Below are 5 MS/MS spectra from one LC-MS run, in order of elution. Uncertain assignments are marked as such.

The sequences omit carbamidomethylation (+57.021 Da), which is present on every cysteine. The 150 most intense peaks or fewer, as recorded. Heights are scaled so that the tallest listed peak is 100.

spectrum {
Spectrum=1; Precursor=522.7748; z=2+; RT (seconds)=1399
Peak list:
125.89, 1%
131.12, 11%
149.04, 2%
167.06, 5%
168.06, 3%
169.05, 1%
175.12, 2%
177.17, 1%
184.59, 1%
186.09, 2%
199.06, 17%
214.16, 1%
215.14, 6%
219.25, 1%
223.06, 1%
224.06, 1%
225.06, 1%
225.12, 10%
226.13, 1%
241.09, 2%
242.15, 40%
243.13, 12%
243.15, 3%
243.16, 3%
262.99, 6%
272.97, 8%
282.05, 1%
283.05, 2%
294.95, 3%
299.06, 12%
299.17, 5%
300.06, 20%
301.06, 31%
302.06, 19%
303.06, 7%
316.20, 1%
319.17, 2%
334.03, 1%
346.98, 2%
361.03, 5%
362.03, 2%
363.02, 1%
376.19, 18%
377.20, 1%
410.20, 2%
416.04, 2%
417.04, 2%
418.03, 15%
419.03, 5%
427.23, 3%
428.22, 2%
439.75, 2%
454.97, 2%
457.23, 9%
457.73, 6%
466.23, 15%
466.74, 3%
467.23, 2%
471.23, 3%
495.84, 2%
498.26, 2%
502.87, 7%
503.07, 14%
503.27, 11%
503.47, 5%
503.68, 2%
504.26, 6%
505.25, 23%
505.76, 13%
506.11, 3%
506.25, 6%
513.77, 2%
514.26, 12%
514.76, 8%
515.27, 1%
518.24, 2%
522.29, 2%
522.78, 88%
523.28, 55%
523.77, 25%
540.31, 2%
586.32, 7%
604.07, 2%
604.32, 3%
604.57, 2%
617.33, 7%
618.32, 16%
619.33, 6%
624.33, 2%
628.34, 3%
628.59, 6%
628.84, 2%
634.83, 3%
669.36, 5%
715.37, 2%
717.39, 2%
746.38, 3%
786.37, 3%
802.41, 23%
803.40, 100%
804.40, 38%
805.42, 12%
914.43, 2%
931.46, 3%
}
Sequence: LQGQLQ[Deamidated]GGSR [low, 60%] / LQGQ[Deamidated]LQGGSR [very low, 35%]
Assignments (first sequence): 175.12 y1, 186.09 internal-QG, 214.16 a2, 215.14 internal-LQ[Deamidated]-CO, 225.12 b2-NH3, 226.13 b2-NH3 isotope, 242.15 b2, 243.13 internal-LQ[Deamidated], 243.15 b2 isotope, 243.16 b2 isotope, 299.17 b3, 319.17 y3, 376.19 y4, 377.20 y4 isotope, 410.20 b4-NH3, 427.23 b4, 457.23 y9-H2O 2+, 457.73 y9-H2O 2+ isotope, 466.23 y9 2+, 466.74 y9 2+ isotope, 467.23 y9 2+ 2nd isotope, 513.77 p-H2O 2+, 514.26 p-NH3 2+, 514.76 p-NH3 2+ isotope, 515.27 p-NH3 2+ 2nd isotope, 522.78 p 2+, 523.28 p 2+ isotope, 540.31 b5, 618.32 y6, 619.33 y6 isotope, 669.36 b6, 746.38 y7, 786.37 y8-NH3, 803.40 y8, 804.40 y8 isotope, 914.43 y9-NH3, 931.46 y9

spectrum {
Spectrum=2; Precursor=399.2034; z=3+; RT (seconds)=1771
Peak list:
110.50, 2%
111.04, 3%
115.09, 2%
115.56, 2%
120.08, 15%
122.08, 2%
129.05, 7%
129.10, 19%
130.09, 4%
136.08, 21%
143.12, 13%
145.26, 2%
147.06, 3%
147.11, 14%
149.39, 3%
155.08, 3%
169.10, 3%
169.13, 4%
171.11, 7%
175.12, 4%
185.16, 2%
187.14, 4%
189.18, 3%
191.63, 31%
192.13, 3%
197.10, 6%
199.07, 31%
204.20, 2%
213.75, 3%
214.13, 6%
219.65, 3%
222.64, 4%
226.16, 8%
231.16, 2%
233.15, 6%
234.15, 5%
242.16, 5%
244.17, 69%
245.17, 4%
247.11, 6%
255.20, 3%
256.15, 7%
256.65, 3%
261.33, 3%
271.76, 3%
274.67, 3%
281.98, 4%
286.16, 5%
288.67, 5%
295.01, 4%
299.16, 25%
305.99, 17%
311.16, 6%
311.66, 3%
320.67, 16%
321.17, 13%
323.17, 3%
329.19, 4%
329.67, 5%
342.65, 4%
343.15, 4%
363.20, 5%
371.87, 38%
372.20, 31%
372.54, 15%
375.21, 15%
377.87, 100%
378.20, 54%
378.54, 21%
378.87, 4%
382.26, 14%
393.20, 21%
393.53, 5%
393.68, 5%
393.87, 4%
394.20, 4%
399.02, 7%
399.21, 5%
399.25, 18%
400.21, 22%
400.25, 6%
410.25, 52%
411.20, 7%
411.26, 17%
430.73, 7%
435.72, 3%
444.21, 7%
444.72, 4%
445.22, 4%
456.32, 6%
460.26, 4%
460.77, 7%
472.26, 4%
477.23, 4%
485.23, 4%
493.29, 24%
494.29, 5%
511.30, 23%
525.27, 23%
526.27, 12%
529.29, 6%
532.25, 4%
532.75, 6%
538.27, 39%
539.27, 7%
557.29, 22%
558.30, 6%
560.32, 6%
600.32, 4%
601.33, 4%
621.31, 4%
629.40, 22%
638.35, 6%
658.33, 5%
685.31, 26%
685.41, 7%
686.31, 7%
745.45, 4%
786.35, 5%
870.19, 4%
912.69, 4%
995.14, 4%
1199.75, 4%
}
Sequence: GRPVTM[Oxidation]YMPK [high, 99%]
Elemental formula: C52H86N14O14S2; Explained intensity: 53%; Cleavages seen: 7 of 9
Assignments: 129.10 y1-H2O, 130.09 y1-NH3, 136.08 immonium Y, 147.11 y1, 197.10 b2-NH3, 214.13 b2, 226.16 y2-H2O, 244.17 y2, 245.17 y2 isotope, 256.15 b5 2+, 256.65 b5 2+ isotope, 311.16 y5-CH4SO 2+, 311.66 y5-CH4SO 2+ isotope, 320.67 b6-H2O 2+, 321.17 b6-H2O 2+ isotope, 329.67 b6 2+, 343.15 y5 2+, 375.21 y3, 377.87 p-CH4SO 3+, 378.20 p-CH4SO 3+ isotope, 378.54 p-CH4SO 3+ 2nd isotope, 378.87 p-CH4SO 3+ 3rd isotope, 382.26 a4, 393.20 p-H2O 3+, 393.53 p-H2O 3+ isotope, 393.68 y6 2+, 393.87 p-H2O 3+ 2nd isotope, 394.20 p-H2O 3+ 3rd isotope, 399.21 p 3+, 410.25 b4, 411.20 b7 2+, 411.26 b4 isotope, 493.29 b5-H2O, 494.29 b5-H2O isotope, 511.30 b5, 538.27 y4, 539.27 y4 isotope, 621.31 y5-CH4SO, 658.33 b6, 685.31 y5, 686.31 y5 isotope, 786.35 y6

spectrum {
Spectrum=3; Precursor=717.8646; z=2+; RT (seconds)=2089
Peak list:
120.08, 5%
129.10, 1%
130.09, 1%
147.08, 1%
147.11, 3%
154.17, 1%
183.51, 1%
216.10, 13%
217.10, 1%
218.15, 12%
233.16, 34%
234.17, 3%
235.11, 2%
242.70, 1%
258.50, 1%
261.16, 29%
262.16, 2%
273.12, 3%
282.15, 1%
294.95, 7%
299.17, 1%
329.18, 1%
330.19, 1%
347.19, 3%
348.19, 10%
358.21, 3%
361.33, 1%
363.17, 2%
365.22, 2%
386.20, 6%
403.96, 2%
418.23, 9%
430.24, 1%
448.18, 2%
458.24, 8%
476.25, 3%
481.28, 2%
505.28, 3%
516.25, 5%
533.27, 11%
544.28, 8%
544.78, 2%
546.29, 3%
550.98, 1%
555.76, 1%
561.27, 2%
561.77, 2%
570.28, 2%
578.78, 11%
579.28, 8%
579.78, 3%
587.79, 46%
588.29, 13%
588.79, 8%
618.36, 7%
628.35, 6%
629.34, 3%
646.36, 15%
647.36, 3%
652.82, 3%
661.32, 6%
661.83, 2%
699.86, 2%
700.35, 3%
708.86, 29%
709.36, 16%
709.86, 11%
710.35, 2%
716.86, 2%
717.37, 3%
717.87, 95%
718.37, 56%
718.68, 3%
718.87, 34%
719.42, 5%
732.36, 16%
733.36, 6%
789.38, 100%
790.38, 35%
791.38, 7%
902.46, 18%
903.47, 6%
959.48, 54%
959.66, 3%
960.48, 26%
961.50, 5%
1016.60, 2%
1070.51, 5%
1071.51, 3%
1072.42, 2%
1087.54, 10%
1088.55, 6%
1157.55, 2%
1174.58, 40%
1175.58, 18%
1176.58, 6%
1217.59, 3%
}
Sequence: LFSQGIGGEQAQ[Deamidated]AK [fairly high, 95%]
Elemental formula: C62H99N17O22; Explained intensity: 92%; Cleavages seen: 12 of 13
Assignments: 120.08 immonium F, 129.10 y1-H2O, 130.09 y1-NH3, 147.11 y1, 216.10 internal-SQ, 217.10 internal-SQ isotope, 218.15 y2, 233.16 a2, 234.17 a2 isotope, 235.11 internal-FS, 261.16 b2, 262.16 b2 isotope, 273.12 internal-SQG, 299.17 internal-QGI, 329.18 y3-H2O, 347.19 y3, 348.19 b3, 363.17 internal-FSQ, 386.20 internal-SQGI, 418.23 y4, 458.24 b4-H2O, 476.25 b4, 505.28 a5, 516.25 b5-NH3, 533.27 b5, 544.28 y11 2+, 544.78 y11 2+ isotope, 546.29 y5, 578.78 y12-H2O 2+, 579.28 y12-H2O 2+ isotope, 587.79 y12 2+, 588.29 y12 2+ isotope, 588.79 y12 2+ 2nd isotope, 618.36 a6, 628.35 b6-H2O, 629.34 b6-NH3, 646.36 b6, 647.36 b6 isotope, 652.82 y13-NH3 2+, 661.32 y13 2+, 708.86 p-H2O 2+, 709.36 p-H2O 2+ isotope, 709.86 p-H2O 2+ 2nd isotope, 717.87 p 2+, 718.37 p 2+ isotope, 718.87 p 2+ 2nd isotope, 732.36 y7, 733.36 y7 isotope, 789.38 y8, 790.38 y8 isotope, 791.38 y8 2nd isotope, 902.46 y9, 903.47 y9 isotope, 959.48 y10, 960.48 y10 isotope, 1087.54 y11, 1088.55 y11 isotope, 1157.55 y12-NH3, 1174.58 y12, 1175.58 y12 isotope, 1176.58 y12 2nd isotope, 1217.59 b12

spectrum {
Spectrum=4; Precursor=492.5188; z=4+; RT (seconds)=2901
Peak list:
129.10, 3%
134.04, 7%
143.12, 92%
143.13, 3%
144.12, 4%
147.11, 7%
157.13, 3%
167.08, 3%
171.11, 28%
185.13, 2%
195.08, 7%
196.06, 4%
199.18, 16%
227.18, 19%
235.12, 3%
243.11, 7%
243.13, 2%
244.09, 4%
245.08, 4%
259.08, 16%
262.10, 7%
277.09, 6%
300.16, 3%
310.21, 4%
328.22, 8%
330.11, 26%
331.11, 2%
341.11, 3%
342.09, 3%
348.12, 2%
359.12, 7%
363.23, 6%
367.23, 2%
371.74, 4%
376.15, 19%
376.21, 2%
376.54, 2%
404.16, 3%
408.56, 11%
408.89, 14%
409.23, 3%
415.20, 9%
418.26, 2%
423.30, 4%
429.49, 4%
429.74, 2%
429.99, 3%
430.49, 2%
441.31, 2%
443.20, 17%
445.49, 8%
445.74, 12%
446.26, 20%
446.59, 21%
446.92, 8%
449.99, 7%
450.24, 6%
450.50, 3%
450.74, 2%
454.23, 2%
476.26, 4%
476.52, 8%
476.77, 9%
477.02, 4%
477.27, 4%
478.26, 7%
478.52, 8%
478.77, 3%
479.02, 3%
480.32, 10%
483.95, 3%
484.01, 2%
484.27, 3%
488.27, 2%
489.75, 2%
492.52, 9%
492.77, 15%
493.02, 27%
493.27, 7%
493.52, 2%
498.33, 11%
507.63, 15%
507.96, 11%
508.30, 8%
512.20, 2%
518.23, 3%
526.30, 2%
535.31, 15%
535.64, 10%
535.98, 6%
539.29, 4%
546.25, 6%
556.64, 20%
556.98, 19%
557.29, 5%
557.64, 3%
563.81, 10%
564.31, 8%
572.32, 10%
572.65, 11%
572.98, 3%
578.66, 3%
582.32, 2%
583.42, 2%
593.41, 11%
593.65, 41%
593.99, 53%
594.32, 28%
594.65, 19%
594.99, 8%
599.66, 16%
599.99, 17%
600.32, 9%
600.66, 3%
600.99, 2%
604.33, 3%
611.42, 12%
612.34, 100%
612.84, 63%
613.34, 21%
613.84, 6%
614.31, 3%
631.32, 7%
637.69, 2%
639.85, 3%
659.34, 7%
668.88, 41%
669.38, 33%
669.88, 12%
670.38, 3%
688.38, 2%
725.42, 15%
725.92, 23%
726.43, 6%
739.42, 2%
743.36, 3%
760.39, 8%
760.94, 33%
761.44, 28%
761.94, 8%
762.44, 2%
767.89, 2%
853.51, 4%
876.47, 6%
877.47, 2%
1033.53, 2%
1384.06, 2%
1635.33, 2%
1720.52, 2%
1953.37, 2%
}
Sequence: GLEM[Oxidation]ALLPHLHEHNLVK [high, 99%]
Elemental formula: C88H143N25O24S; Explained intensity: 64%; Cleavages seen: 11 of 16
Assignments: 129.10 y1-H2O, 143.12 a2, 144.12 a2 isotope, 147.11 y1, 157.13 internal-AL-CO, 171.11 b2, 185.13 internal-AL, 199.18 internal-LL-CO, 227.18 internal-LL, 235.12 internal-PH, 243.13 internal-LE, 259.08 internal-EM[Oxidation]-H2O, 277.09 internal-EM[Oxidation], 300.16 b3, 330.11 internal-EM[Oxidation]A-H2O, 331.11 internal-EM[Oxidation]A-H2O isotope, 348.12 internal-EM[Oxidation]A, 376.21 y9 3+, 376.54 y9 3+ isotope, 408.56 y10 3+, 408.89 y10 3+ isotope, 409.23 y10 3+ 2nd isotope, 446.26 y11 3+, 446.59 y11 3+ isotope, 454.23 b5-CH4SO, 476.52 p-CH4SO 4+, 476.77 p-CH4SO 4+ isotope, 477.02 p-CH4SO 4+ 2nd isotope, 478.26 y16 4+, 478.52 y16 4+ isotope, 478.77 y16 4+ 2nd isotope, 479.02 y16 4+ 3rd isotope, 483.95 y12 3+, 488.27 p-NH3 4+, 492.52 p 4+, 492.77 p 4+ isotope, 493.02 p 4+ 2nd isotope, 493.27 p 4+ 3rd isotope, 507.63 y13 3+, 507.96 y13 3+ isotope, 508.30 y13 3+ 2nd isotope, 518.23 b5, 556.64 y14 3+, 556.98 y14 3+ isotope, 563.81 y9 2+, 564.31 y9 2+ isotope, 599.66 y15 3+, 599.99 y15 3+ isotope, 600.32 y15 3+ 2nd isotope, 600.66 y15 3+ 3rd isotope, 612.34 y10 2+, 612.84 y10 2+ isotope, 613.34 y10 2+ 2nd isotope, 613.84 y10 2+ 3rd isotope, 631.32 b6, 668.88 y11 2+, 669.38 y11 2+ isotope, 669.88 y11 2+ 2nd isotope, 670.38 y11 2+ 3rd isotope, 725.42 y12 2+, 725.92 y12 2+ isotope, 726.43 y12 2+ 2nd isotope, 739.42 y6, 760.94 y13 2+, 761.44 y13 2+ isotope, 761.94 y13 2+ 2nd isotope, 876.47 y7, 877.47 y7 isotope

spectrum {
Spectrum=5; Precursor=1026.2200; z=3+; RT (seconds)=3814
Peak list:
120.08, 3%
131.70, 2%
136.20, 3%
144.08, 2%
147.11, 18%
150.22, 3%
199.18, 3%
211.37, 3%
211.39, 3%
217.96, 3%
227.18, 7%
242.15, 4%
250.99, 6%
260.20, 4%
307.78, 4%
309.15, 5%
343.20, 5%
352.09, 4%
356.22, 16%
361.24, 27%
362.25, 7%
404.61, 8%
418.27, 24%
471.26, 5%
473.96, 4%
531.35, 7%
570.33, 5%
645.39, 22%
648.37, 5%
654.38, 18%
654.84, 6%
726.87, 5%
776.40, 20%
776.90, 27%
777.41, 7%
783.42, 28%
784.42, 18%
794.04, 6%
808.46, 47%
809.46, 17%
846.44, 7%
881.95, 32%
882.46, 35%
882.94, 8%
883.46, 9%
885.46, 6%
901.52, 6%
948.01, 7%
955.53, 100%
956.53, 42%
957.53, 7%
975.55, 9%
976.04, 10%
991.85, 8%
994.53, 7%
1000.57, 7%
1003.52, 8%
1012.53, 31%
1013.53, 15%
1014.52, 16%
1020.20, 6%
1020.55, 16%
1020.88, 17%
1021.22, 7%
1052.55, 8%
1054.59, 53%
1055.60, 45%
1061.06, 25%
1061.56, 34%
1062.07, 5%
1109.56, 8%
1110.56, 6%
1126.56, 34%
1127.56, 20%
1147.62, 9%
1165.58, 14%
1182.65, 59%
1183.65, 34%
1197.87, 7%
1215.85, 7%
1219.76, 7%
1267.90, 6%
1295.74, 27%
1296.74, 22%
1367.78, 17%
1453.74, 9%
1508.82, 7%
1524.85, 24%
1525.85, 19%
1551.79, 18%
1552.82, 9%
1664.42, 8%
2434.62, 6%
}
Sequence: LLEQGLETQNPTQVGTALQVFYNLGTLK via the M+1 peak [fairly high, 90%]
Elemental formula: C138H223N35O44; Explained intensity: 63%; Cleavages seen: 18 of 27
Assignments: 120.08 immonium F, 147.11 y1, 199.18 a2, 227.18 b2, 242.15 internal-LQ, 260.20 y2, 343.20 internal-GTAL, 356.22 b3, 361.24 y3, 362.25 y3 isotope, 418.27 y4, 531.35 y5, 645.39 y6, 648.37 y11 2+, 654.38 b6, 783.42 b7, 784.42 b7 isotope, 808.46 y7, 809.46 y7 isotope, 955.53 y8, 956.53 y8 isotope, 957.53 y8 2nd isotope, 975.55 y18 2+, 994.53 b9-H2O, 1012.53 b9, 1013.53 b9 isotope, 1020.20 p-NH3 3+, 1054.59 y9, 1055.60 y9 isotope, 1109.56 b10-NH3, 1126.56 b10, 1127.56 b10 isotope, 1182.65 y10, 1183.65 y10 isotope, 1295.74 y11, 1296.74 y11 isotope, 1524.85 y14, 1525.85 y14 isotope, 1551.79 b14

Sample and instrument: The sample material stems from Homo sapiens. Cleaved with trypsin. Dissociation method: HCD.